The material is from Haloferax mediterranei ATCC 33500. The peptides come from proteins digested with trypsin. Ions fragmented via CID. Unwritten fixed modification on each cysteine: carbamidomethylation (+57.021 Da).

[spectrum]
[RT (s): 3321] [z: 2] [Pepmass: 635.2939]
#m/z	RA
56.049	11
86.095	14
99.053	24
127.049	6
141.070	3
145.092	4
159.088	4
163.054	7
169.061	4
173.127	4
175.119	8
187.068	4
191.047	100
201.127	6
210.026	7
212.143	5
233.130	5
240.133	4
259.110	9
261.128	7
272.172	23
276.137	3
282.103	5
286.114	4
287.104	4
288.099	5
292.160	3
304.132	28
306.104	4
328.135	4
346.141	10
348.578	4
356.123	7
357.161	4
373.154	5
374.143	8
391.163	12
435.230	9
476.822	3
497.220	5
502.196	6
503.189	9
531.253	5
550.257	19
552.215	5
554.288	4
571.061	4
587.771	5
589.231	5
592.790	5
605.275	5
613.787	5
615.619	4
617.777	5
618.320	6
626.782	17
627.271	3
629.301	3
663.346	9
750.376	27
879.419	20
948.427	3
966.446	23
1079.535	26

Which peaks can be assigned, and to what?
86.095 [imm(L/I)]; 163.054 [a1]; 175.119 [y1]; 191.047 [b1]; 240.133 [b2-CH4SO]; 272.172 [y2]; 276.137 [a2]; 304.132 [b2]; 373.154 [b3-H2O]; 391.163 [b3]; 435.230 [y3]; 502.196 [b4-H2O]; 550.257 [y4]; 589.231 [b5-H2O]; 626.782 [p-NH3^2]; 663.346 [y5]; 750.376 [y6]; 879.419 [y7]; 948.427 [y8-H2O]; 966.446 [y8]; 1079.535 [y9]

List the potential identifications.
- (+43.01)-M(+15.99)LSESIDYPR 90%